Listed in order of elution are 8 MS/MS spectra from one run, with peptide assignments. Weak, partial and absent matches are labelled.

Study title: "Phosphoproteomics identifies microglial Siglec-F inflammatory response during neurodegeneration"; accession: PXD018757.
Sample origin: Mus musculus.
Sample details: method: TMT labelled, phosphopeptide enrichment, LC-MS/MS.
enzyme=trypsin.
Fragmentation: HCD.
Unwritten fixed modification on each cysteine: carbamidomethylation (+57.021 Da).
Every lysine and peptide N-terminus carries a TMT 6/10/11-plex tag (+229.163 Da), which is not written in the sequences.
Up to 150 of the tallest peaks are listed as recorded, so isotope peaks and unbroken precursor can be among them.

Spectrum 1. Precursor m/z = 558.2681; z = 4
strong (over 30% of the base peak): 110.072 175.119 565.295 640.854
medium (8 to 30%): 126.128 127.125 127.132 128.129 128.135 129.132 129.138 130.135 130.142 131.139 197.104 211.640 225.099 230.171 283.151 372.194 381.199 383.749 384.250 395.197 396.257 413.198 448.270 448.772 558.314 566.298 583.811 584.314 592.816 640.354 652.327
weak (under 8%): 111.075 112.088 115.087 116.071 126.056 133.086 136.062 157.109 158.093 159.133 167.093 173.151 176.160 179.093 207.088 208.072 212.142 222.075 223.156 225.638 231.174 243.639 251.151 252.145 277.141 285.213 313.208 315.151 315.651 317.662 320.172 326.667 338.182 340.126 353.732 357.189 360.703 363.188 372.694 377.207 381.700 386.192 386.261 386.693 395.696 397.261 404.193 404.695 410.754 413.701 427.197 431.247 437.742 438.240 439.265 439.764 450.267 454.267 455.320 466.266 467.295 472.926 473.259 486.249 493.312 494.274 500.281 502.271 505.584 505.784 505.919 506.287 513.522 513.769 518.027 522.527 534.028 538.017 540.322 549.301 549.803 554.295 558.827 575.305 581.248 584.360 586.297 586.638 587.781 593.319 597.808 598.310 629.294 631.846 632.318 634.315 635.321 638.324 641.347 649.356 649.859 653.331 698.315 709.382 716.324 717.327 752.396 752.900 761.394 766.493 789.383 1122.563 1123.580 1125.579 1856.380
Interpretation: M[+15.9949]HDSHLS[+79.9663]SDEPKHR - 0.85; M[+15.9949]HDSHLSS[+79.9663]DEPKHR - 0.15
Modified residues: oxidation on M1 and phosphorylation on S7
Bonds covered: 9 of 13
Source protein: Excitatory amino acid transporter 2 (Slc1a2, P43006)
Position in protein: 18-31
Marked peaks (first sequence):
- 110.07: imm H
- 111.08: imm H isotope
- 112.09: imm R-NH3
- 126.13: tag reporter
- 127.13: tag reporter
- 127.13: tag reporter
- 128.13: tag reporter
- 128.14: tag reporter
- 129.13: tag reporter
- 129.14: tag reporter
- 130.14: tag reporter
- 130.14: tag reporter
- 131.14: tag reporter
- 157.11: y1-H2O
- 158.09: y1-NH3
- 175.12: y1
- 230.17: whole tag
- 231.17: whole tag isotope
- 315.15: b3 2+
- 320.17: int SHL-H2O
- 338.18: int SHL
- 340.13: int HDS
- 377.21: b1
- 383.75: y4 2+
- 384.25: y4 2+ isotope
- 427.20: b5 2+
- 439.27: y5-H2O 2+
- 439.76: y5-H2O 2+ isotope
- 448.27: y5 2+
- 448.77: y5 2+ isotope
- 450.27: b2-CH4SO
- 505.58: y10 3+
- 505.78: y6 2+
- 505.92: y10 3+ isotope
- 506.29: y6 2+ isotope
- 549.30: y7 2+
- 549.80: y7 2+ isotope
- 565.30: b3-CH4SO
- 566.30: b3-CH4SO isotope
- 583.81: y8-H3PO4 2+
- 584.31: y8-H3PO4 2+ isotope
- 584.36: int EPK
- 629.29: b3
- 640.35: y9-H3PO4 2+
- 640.85: y9-H3PO4 2+ isotope
- 652.33: b4-CH4SO
- 653.33: b4-CH4SO isotope
- 698.32: b4-H2O
- 716.32: b4
- 717.33: b4 isotope
- 752.40: y11-H3PO4 2+
- 766.49: y4
- 789.38: b5-CH4SO

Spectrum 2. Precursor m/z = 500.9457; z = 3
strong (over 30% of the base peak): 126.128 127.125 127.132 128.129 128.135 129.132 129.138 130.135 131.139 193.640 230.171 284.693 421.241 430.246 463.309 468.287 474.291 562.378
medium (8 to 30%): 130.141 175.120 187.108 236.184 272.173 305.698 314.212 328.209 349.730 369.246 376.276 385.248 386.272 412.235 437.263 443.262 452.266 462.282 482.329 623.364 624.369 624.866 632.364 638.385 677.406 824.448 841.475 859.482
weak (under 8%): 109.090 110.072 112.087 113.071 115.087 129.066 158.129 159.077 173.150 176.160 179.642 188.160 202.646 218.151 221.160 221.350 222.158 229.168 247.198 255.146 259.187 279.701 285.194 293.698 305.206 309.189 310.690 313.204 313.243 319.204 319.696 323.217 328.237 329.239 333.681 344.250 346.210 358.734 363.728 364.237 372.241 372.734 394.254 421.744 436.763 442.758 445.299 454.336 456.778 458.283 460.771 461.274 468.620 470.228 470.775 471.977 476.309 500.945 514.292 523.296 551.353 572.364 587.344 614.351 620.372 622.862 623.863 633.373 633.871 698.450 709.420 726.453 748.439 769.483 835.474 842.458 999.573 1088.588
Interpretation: RLS[+79.9663]SADVSK - 0.99
Modified residues: phosphorylation on S3
Bonds covered: 7 of 8
Source protein: Syntaxin-binding protein 5-like (Stxbp5l, Q5DQR4)
Position in protein: 768-776
Marked peaks:
- 112.09: imm R-NH3
- 126.13: tag reporter
- 127.13: tag reporter
- 127.13: tag reporter
- 128.13: tag reporter
- 128.14: tag reporter
- 129.13: tag reporter
- 129.14: tag reporter
- 130.14: tag reporter
- 130.14: tag reporter
- 131.14: tag reporter
- 159.08: int SA
- 187.11: int VS
- 193.64: b1 2+
- 230.17: whole tag
- 284.69: b3-H3PO4 2+
- 285.19: b3-H3PO4 2+ isotope
- 328.21: b4-H3PO4 2+
- 333.68: b3 2+
- 363.73: b5-H3PO4 2+
- 376.28: y1
- 386.27: b1
- 421.24: b6-H3PO4 2+
- 421.74: b6-H3PO4 2+ isotope
- 445.30: y2-H2O
- 463.31: y2
- 468.29: precursor-H3PO4 3+
- 468.62: precursor-H3PO4 3+ isotope
- 470.23: b6 2+
- 470.78: b7-H3PO4 2+
- 482.33: b2-NH3
- 500.95: precursor 3+
- 514.29: b8-H3PO4 2+
- 562.38: y3
- 677.41: y4
- 726.45: b5-H3PO4
- 748.44: y5
- 835.47: y6
- 841.48: b6-H3PO4

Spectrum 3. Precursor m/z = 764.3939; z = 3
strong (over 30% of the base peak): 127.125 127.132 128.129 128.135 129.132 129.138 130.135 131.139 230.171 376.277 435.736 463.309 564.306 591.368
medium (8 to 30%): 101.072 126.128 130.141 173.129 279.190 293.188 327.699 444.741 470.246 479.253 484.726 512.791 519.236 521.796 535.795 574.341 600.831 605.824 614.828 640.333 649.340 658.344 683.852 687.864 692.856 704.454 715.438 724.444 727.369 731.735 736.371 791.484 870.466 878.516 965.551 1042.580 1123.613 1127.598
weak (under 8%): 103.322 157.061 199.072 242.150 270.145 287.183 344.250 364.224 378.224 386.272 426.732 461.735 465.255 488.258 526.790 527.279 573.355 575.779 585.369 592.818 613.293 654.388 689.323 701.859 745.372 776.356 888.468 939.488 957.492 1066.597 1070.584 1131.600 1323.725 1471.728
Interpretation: RAQS[+79.9663]TDSLGTSSSLQSK - 0.95
Modified residues: phosphorylation on S4
Bonds covered: 12 of 16
Source protein: Rab GTPase-binding effector protein 1 (Rabep1, O35551)
Position in protein: 404-420
Marked peaks:
- 101.07: imm Q
- 126.13: tag reporter
- 127.13: tag reporter
- 127.13: tag reporter
- 128.13: tag reporter
- 128.14: tag reporter
- 129.13: tag reporter
- 129.14: tag reporter
- 130.14: tag reporter
- 130.14: tag reporter
- 131.14: tag reporter
- 230.17: whole tag
- 242.15: int LQ
- 287.18: y3-H2O 2+
- 293.19: b3 2+
- 327.70: b4-H3PO4 2+
- 376.28: y1
- 378.22: b5-H3PO4 2+
- 386.27: b1
- 435.74: b6-H3PO4 2+
- 463.31: y2
- 479.25: b7-H3PO4 2+
- 484.73: b6 2+
- 519.24: b7-H2O 2+
- 535.80: b8-H3PO4 2+
- 564.31: b9-H3PO4 2+
- 573.36: y3-H2O
- 574.34: y3-NH3
- 575.78: b8-H2O 2+
- 585.37: b3
- 591.37: y3
- 613.29: b9 2+
- 614.83: b10-H3PO4 2+
- 654.39: b4-H3PO4
- 658.34: b11-H3PO4 2+
- 701.86: b12-H3PO4 2+
- 704.45: y4
- 731.74: precursor-H3PO4 3+
- 745.37: b13-H3PO4 2+
- 791.48: y5
- 870.47: b6-H3PO4
- 878.52: y6
- 957.49: b7-H3PO4
- 965.55: y7
- 1066.60: y8
- 1070.58: b8-H3PO4
- 1123.61: y9
- 1127.60: b9-H3PO4
- 1323.73: y11

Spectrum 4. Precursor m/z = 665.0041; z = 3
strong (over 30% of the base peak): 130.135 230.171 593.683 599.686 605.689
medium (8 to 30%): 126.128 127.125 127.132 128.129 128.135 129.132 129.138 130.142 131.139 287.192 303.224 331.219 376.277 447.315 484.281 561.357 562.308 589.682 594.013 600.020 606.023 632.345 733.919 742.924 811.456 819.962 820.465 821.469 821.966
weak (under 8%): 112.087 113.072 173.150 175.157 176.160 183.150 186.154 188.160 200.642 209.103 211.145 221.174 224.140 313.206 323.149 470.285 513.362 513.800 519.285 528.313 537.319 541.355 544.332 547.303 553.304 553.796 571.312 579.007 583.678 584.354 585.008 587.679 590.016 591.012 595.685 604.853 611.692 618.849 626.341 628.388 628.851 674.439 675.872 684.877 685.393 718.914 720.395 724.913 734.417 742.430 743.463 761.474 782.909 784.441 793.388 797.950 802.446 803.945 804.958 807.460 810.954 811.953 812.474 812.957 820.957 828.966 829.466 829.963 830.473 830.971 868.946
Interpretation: TPLSNS[+79.9663]RS[+79.9663]SLNAK - 0.70; TPLSNS[+79.9663]RSS[+79.9663]LNAK - 0.15; TPLSNSRS[+79.9663]S[+79.9663]LNAK - 0.10
Source protein: A-type voltage-gated potassium channel KCND2 (Kcnd2, Q9Z0V2)
Position in protein: 567-579
Marked peaks (first sequence):
- 112.09: imm R-NH3
- 126.13: tag reporter
- 127.13: tag reporter
- 127.13: tag reporter
- 128.13: tag reporter
- 128.14: tag reporter
- 129.13: tag reporter
- 129.14: tag reporter
- 130.14: tag reporter
- 130.14: tag reporter
- 131.14: tag reporter
- 230.17: whole tag
- 303.22: a1
- 331.22: b1
- 376.28: y1
- 447.32: y2
- 484.28: b7-H3PO4 2+
- 513.36: a3
- 541.36: b3
- 544.33: y3-NH3
- 561.36: y3
- 628.39: b4
- 632.35: precursor-H3PO4 3+
- 674.44: y4
- 742.43: b5
- 743.46: y5-H2O
- 761.47: y5
- 782.91: y12-H3PO4 2+
- 811.46: b6-H3PO4

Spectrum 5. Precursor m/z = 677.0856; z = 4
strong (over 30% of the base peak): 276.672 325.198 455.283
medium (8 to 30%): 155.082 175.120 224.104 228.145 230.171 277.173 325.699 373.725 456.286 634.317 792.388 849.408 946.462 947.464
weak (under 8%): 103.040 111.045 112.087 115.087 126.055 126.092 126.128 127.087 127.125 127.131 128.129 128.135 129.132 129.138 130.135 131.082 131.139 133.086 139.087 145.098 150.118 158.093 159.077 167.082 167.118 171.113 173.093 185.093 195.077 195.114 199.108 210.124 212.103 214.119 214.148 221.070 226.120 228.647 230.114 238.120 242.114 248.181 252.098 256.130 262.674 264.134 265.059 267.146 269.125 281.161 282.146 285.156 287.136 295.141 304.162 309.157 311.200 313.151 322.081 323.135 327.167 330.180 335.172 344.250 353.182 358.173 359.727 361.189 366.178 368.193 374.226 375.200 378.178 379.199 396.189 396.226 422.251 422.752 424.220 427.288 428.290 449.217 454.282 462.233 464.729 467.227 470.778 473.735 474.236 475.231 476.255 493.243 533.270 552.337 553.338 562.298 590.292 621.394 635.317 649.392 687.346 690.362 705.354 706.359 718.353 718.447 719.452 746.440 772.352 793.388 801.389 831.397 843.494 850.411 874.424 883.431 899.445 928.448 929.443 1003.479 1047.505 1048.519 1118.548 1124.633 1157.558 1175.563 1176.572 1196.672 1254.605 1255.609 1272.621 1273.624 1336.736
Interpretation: PQPPPPPPS[+79.9663]AASPGATPGSATASAER - 0.90
Modified residues: phosphorylation on S9
Bonds covered: 19 of 25
Marked peaks:
- 112.09: imm R-NH3
- 126.13: tag reporter
- 127.09: int PG-CO
- 127.13: tag reporter
- 127.13: tag reporter
- 128.13: tag reporter
- 128.14: tag reporter
- 129.13: tag reporter
- 129.14: tag reporter
- 130.14: tag reporter
- 131.08: int AS-CO
- 131.14: tag reporter
- 145.10: int AT-CO
- 155.08: int PG
- 158.09: y1-NH3
- 159.08: int AS
- 167.08: int SP-H2O
- 167.12: int PP-CO
- 171.11: int TP-CO
- 173.09: int AT
- 175.12: y1
- 185.09: int SP
- 195.11: int PP
- 199.11: int TP
- 212.10: int AAS-H2O
- 224.10: int SPG-H2O
- 226.12: int QP
- 230.11: int AAS
- 230.17: whole tag
- 238.12: int ASP-H2O
- 242.11: int SPG
- 256.13: int ASP
- 265.06: int PS[+79.9663]
- 287.14: y2-NH3
- 304.16: y2
- 313.15: int ASPG
- 327.17: int AASP
- 353.18: y7 2+
- 358.17: y3-NH3
- 375.20: y3
- 424.22: int PGATP
- 427.29: a2
- 428.29: a2 isotope
- 455.28: b2
- 456.29: b2 isotope
- 462.23: y4
- 464.73: y10-H2O 2+
- 473.74: y10 2+
- 474.24: y10 2+ isotope
- 533.27: y5
- 552.34: b3
- 553.34: b3 isotope
- 621.39: a4
- 634.32: y6
- 635.32: y6 isotope
- 649.39: b4
- 687.35: y7-H2O
- 705.35: y7
- 706.36: y7 isotope
- 718.45: a5
- 719.45: a5 isotope
- 746.44: b5
- 792.39: y8
- 793.39: y8 isotope
- 831.40: y9-H2O
- 843.49: b6
- 849.41: y9
- 850.41: y9 isotope
- 928.45: y10-H2O
- 946.46: y10
- 947.46: y10 isotope
- 1047.51: y11
- 1118.55: y12
- 1157.56: y13-H2O
- 1175.56: y13
- 1176.57: y13 isotope
- 1254.61: y14-H2O
- 1255.61: y14-H2O isotope
- 1272.62: y14
- 1273.62: y14 isotope

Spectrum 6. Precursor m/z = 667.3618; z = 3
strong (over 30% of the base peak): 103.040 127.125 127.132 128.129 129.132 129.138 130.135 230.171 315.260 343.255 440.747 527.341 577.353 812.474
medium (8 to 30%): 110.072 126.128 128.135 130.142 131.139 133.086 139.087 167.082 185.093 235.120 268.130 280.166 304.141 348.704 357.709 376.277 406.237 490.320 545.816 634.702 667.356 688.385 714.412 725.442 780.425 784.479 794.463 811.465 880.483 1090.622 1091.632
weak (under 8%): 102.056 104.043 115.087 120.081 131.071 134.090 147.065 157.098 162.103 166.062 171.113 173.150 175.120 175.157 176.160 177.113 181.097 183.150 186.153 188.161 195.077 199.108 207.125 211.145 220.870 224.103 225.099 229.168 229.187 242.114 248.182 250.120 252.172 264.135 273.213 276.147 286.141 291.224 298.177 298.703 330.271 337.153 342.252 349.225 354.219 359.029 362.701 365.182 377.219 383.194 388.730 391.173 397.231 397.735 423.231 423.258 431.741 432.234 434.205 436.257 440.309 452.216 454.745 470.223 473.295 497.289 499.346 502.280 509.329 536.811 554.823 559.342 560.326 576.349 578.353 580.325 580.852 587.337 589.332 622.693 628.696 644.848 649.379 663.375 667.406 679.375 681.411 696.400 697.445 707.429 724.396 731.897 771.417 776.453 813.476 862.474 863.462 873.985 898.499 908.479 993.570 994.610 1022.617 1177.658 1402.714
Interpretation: LPSPTSPLS[+79.9663]PHSNK - 0.99
Modified residues: phosphorylation on S9
Bonds covered: 11 of 13
Source protein: Protein piccolo (Pclo, Q9QYX7)
Position in protein: 2487-2500
Marked peaks:
- 110.07: imm H
- 126.13: tag reporter
- 127.13: tag reporter
- 127.13: tag reporter
- 128.13: tag reporter
- 128.14: tag reporter
- 129.13: tag reporter
- 129.14: tag reporter
- 130.14: tag reporter
- 130.14: tag reporter
- 131.14: tag reporter
- 157.10: int PS-CO
- 167.08: int PS-H2O
- 171.11: int PT-CO
- 181.10: int PT-H2O
- 183.15: int PL-CO
- 185.09: int PS
- 199.11: int PT
- 207.13: int PH-CO
- 211.15: int PL
- 225.10: int HS
- 230.17: whole tag
- 235.12: int PH
- 268.13: int SPT-H2O
- 280.17: int SPL-H2O
- 286.14: int SPT
- 298.18: int SPL
- 315.26: a1
- 343.26: b1
- 348.70: y4-H2O 2+
- 357.71: y4 2+
- 376.28: y1
- 383.19: int PSPT
- 397.23: y5-H2O 2+
- 397.74: y5-H2O 2+ isotope
- 406.24: y5 2+
- 440.31: b2
- 440.75: y6-H3PO4 2+
- 470.22: int PSPTS
- 473.30: y2-NH3
- 490.32: y2
- 497.29: y7-H3PO4 2+
- 499.35: a3
- 509.33: b3-H2O
- 527.34: b3
- 545.82: y8-H3PO4 2+
- 559.34: y3-H2O
- 560.33: y3-NH3
- 577.35: y3
- 578.35: y3 isotope
- 589.33: y9-H3PO4 2+
- 634.70: precursor-H3PO4 3+
- 663.38: b11-H3PO4 2+
- 667.36: precursor 3+
- 688.39: y11-H3PO4 2+
- 696.40: y4-H2O
- 697.45: a5
- 707.43: b5-H2O
- 714.41: y4
- 725.44: b5
- 731.90: y12-H3PO4 2+
- 780.43: y13-H3PO4 2+
- 784.48: a6
- 794.46: b6-H2O
- 811.47: y5
- 812.47: b6
- 813.48: b6 isotope
- 880.48: y6-H3PO4
- 993.57: y7-H3PO4
- 994.61: a8
- 1022.62: b8
- 1090.62: y8-H3PO4
- 1091.63: y8-H3PO4 isotope
- 1177.66: y9-H3PO4

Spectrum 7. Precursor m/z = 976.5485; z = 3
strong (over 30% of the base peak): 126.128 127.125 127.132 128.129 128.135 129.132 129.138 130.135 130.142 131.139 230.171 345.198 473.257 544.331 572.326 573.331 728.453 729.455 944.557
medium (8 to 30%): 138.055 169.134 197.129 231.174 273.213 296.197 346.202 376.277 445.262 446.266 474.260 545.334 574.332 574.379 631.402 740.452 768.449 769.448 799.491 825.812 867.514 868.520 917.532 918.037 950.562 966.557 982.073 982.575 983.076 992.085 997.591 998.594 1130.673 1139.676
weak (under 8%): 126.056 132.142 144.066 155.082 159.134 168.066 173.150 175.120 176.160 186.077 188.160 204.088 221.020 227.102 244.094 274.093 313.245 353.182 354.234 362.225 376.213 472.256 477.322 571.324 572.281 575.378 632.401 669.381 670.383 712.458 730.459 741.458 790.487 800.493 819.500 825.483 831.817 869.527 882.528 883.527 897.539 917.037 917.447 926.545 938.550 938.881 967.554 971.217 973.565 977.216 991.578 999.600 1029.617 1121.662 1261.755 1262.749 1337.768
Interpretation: DQVPVVPGSLKGQS[+79.9663]PTAPGPTK - 0.85; DQVPVVPGS[+79.9663]LKGQSPTAPGPTK - 0.10
Modified residues: phosphorylation on S14
Bonds covered: 14 of 21
Source protein: Microtubule-associated protein 6 (Map6, Q7TSJ2)
Position in protein: 619-640
Marked peaks (first sequence):
- 126.13: tag reporter
- 127.13: tag reporter
- 127.13: tag reporter
- 128.13: tag reporter
- 128.14: tag reporter
- 129.13: tag reporter
- 129.14: tag reporter
- 130.14: tag reporter
- 130.14: tag reporter
- 131.14: tag reporter
- 132.14: tag reporter isotope
- 155.08: int PG
- 169.13: int VP-CO
- 197.13: int VP
- 230.17: whole tag
- 231.17: whole tag isotope
- 296.20: int VPV
- 345.20: b1
- 346.20: b1 isotope
- 353.18: int PGPT
- 376.28: y1
- 445.26: a2
- 446.27: a2 isotope
- 473.26: b2
- 474.26: b2 isotope
- 477.32: y2
- 544.33: a3
- 545.33: a3 isotope
- 572.33: b3
- 573.33: b3 isotope
- 574.33: b3 2nd isotope
- 574.38: y3
- 575.38: y3 isotope
- 631.40: y4
- 632.40: y4 isotope
- 669.38: b4
- 670.38: b4 isotope
- 712.46: int PGSLK
- 728.45: y5
- 729.46: y5 isotope
- 730.46: y5 2nd isotope
- 740.45: a5
- 741.46: a5 isotope
- 768.45: b5
- 769.45: b5 isotope
- 799.49: y6
- 800.49: y6 isotope
- 867.51: b6
- 868.52: b6 isotope
- 869.53: b6 2nd isotope
- 882.53: b13 2+
- 917.04: b14-H3PO4 2+
- 982.07: y16-H3PO4 2+
- 982.58: y16-H3PO4 2+ isotope
- 983.08: y16-H3PO4 2+ 2nd isotope
- 997.59: y8
- 998.59: y8 isotope
- 999.60: y8 2nd isotope

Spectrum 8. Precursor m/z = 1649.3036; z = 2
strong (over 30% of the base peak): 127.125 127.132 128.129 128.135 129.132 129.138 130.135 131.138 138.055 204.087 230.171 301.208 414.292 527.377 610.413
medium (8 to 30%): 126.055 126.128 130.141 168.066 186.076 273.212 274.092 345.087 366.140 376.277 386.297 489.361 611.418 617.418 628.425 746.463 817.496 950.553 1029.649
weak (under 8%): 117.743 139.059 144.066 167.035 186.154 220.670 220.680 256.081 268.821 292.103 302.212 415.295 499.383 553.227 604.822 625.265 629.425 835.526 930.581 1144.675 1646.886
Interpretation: ALLT[+79.9663]PQDEECADGDTEVDVIAEQLK - 0.99
Modified residues: phosphorylation on T4
Bonds covered: 11 of 24
Source protein: DmX-like protein 2 (Dmxl2, Q8BPN8)
Position in protein: 2014-2038
Marked peaks:
- 126.13: tag reporter
- 127.13: tag reporter
- 127.13: tag reporter
- 128.13: tag reporter
- 128.14: tag reporter
- 129.13: tag reporter
- 129.14: tag reporter
- 130.14: tag reporter
- 130.14: tag reporter
- 131.14: tag reporter
- 230.17: whole tag
- 273.21: a1
- 301.21: b1
- 302.21: b1 isotope
- 376.28: y1
- 386.30: a2
- 414.29: b2
- 415.30: b2 isotope
- 489.36: y2
- 499.38: a3
- 527.38: b3
- 610.41: b4-H3PO4
- 611.42: b4-H3PO4 isotope
- 617.42: y3
- 746.46: y4
- 817.50: y5
- 835.53: b6-H3PO4
- 930.58: y6
- 950.55: b7-H3PO4
- 1029.65: y7
- 1144.68: y8